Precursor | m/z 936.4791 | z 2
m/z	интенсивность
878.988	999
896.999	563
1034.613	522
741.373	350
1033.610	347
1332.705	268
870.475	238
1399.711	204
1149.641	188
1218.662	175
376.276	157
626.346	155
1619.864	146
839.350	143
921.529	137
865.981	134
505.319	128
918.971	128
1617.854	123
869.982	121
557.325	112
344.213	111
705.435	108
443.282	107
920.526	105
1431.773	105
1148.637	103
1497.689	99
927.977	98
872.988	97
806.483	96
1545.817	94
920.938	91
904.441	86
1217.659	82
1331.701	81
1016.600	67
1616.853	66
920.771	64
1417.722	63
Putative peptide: (+229.16)-NVNS(+79.97)DINTSIEK(+229.16) (99%)
Chemical formula: C70[13C]8H133N18[15N]2O30P; Error: -0.4 ppm; Share of listed intensity explained: 31%; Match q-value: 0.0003; Residues whose order the peaks leave open: S9-I10
Fragment matches:
b1: 344.21
y1: 376.28
b2: 443.28
y2: 505.32
b3: 557.33
b4-H3PO4: 626.35
y4: 705.44
b5-H3PO4: 741.37
y5: 806.48
b5: 839.35
y6: 920.53
y7: 1033.61
y8: 1148.64
y9-H3PO4: 1217.66
y10-H3PO4: 1331.70

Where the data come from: Sample origin: Plasmodium falciparum 3D7. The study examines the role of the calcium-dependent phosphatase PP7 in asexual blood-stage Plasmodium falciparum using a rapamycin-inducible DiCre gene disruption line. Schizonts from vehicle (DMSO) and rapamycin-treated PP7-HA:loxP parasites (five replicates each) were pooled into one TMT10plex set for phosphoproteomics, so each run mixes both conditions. Experimental condition: strain: 3D7 DiCre PP7-HA:loxP; material: schizonts (saponin-lysed parasite pellet); medium: RPMI 1640 with Albumax II in human erythrocytes; extract: SMOAC phosphopeptide enrichment, basic reversed-phase fractionation; tmt channels: vehicle (DMSO) vs rapamycin-induced PP7 disruption, 5 each; fraction: fraction 4. Protein digestion was performed with trypsin. Fragmentation: CID; instrument: Orbitrap Eclipse.